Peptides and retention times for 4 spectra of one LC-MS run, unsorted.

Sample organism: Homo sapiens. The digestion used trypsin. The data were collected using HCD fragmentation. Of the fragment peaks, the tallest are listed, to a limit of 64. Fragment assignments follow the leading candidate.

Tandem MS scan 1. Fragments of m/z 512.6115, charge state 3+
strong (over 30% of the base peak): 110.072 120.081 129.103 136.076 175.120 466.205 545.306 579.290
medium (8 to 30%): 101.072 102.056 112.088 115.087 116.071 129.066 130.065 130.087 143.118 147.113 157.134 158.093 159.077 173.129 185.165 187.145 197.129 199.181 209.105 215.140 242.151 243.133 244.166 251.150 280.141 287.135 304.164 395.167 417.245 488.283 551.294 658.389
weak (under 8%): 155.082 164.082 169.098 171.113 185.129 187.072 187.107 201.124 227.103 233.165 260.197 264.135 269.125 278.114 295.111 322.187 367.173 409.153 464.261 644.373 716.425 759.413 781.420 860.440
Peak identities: 175.120 y1; 304.164 y2; 417.245 y3; 488.283 y4; 545.306 y5; 658.389 y6; 187.072 b2; 395.167 b4; 466.205 b5; 579.290 b6; 158.093 y1-NH3; 287.135 y2-NH3; 551.294 b12-H2O²⁺; 159.077 a2; 367.173 a4; 101.072 internal GA-CO; 129.066 internal GA; 143.118 internal LG-CO; 157.134 internal AL-CO; 171.113 internal LG; 185.129 internal AL; 187.145 internal TL-CO; 197.129 internal TL-H2O; 209.105 internal AH; 215.140 internal TL; 242.151 internal LGA; 243.133 internal LE; 280.141 internal AAH; 322.187 internal HAL; 102.056 imm E; 110.072 imm H; 112.088 imm R-NH3
Candidate sequences:
#1 N[+0.9840]AAHALPTTLGALER 0.99
Elution time: 102.7 minutes

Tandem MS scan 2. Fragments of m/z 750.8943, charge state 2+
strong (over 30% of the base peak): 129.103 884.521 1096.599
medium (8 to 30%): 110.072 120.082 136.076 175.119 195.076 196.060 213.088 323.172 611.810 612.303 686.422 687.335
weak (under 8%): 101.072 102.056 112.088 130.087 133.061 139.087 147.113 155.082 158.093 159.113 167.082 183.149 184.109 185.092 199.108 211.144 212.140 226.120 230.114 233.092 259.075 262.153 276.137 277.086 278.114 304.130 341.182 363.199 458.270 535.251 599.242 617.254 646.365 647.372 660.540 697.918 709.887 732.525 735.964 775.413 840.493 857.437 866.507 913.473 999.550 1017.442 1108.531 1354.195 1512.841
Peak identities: 175.119 y1; 262.153 y2; 363.199 y3; 686.422 y6; 884.521 y8; 999.550 y9; 1096.599 y10; 277.086 b2; 617.254 b5; 158.093 y1-NH3; 458.270 y4-H2O; 866.507 y8-H2O; 213.088 b2-CH4SO; 259.075 b2-H2O; 341.182 b3-CH4SO; 611.810 b11-NH3²⁺; 102.056 a1; 183.149 internal PL-CO; 199.108 internal PT; 211.144 internal PL; 276.137 internal M[+15.9949]K; 112.088 imm R-NH3
Candidate sequences:
#1 EM[+15.9949]KPDPTPLLTSR 0.99
Elution time: 26.8 minutes

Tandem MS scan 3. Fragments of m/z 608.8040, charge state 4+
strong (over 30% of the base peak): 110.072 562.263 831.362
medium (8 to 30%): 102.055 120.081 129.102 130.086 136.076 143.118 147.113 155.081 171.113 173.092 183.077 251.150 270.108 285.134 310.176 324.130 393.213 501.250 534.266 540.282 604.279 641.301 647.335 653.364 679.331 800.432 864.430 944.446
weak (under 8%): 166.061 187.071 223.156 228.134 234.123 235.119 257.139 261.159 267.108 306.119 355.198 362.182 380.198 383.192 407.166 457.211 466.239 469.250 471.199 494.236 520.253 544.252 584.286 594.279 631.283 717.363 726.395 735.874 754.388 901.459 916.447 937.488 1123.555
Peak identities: 147.113 y1; 310.176 y2; 457.211 y3; 604.279 y4; 717.363 y5; 864.430 y6; 501.250 y7²⁺; 594.279 y9²⁺; 679.331 y11²⁺; 735.874 y12²⁺; 129.102 y1-H2O; 130.086 y1-NH3; 393.213 y3-CH4SO; 540.282 y4-CH4SO; 653.364 y5-CH4SO; 800.432 y6-CH4SO; 937.488 y7-CH4SO; 469.250 y7-CH4SO²⁺; 1123.555 y9-CH4SO; 647.335 y11-CH4SO²⁺; 183.077 b2-H2O; 562.263 b5-H2O; 831.362 b8-H2O; 944.446 b9-H2O; 102.055 a1; 173.092 a2; 143.118 internal LG-CO; 155.081 internal PG; 171.113 internal LG; 187.071 internal GE; 223.156 internal LH-CO; 228.134 internal GLG; 235.119 internal HP; 251.150 internal LH; 257.139 internal HF-CO; 261.159 internal FL; 267.108 internal EH; 270.108 internal PGD; 285.134 internal HF; 306.119 internal GEH-H2O; 324.130 internal GEH; 383.192 internal PGDL; 407.166 internal HPGD; 471.199 internal GEHF; 110.072 imm H; 120.081 imm F; 136.076 imm Y
Candidate sequences:
#1 EAELHPGDLLGLGEHFLFM[+15.9949]YK 0.99
Elution time: 222.4 minutes

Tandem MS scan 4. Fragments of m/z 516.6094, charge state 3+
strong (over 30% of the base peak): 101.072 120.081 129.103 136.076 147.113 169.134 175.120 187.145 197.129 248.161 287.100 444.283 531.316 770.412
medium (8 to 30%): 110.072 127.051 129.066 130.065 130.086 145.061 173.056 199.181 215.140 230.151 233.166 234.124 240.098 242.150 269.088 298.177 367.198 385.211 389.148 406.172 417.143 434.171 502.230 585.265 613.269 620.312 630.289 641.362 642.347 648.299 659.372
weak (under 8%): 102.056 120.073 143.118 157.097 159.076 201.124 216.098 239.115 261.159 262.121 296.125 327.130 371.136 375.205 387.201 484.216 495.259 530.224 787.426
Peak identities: 147.113 y1; 248.161 y2; 444.283 y4; 531.316 y5; 659.372 y6; 787.426 y7; 173.056 b2; 287.100 b3; 434.171 b4; 648.299 b6; 129.103 y1-H2O; 130.086 y1-NH3; 230.151 y2-H2O; 641.362 y6-H2O; 642.347 y6-NH3; 770.412 y7-NH3; 385.211 y7-H2O²⁺; 269.088 b3-H2O; 417.143 b4-NH3; 530.224 b5-NH3; 630.289 b6-H2O; 145.061 a2; 406.172 a4; 169.134 internal PV-CO; 187.145 internal LT-CO; 197.129 internal PV; 201.124 internal VT; 215.140 internal LT; 216.098 internal QS; 233.166 internal FL-CO; 234.124 internal NF-CO; 242.150 internal LQ; 261.159 internal FL; 262.121 internal NF; 298.177 internal PVT; 375.205 internal NFL; 101.072 imm Q; 120.081 imm F
Candidate sequences:
#1 N[+0.9840]GNFLTLQQSPVTK 0.98
Elution time: 127.1 minutes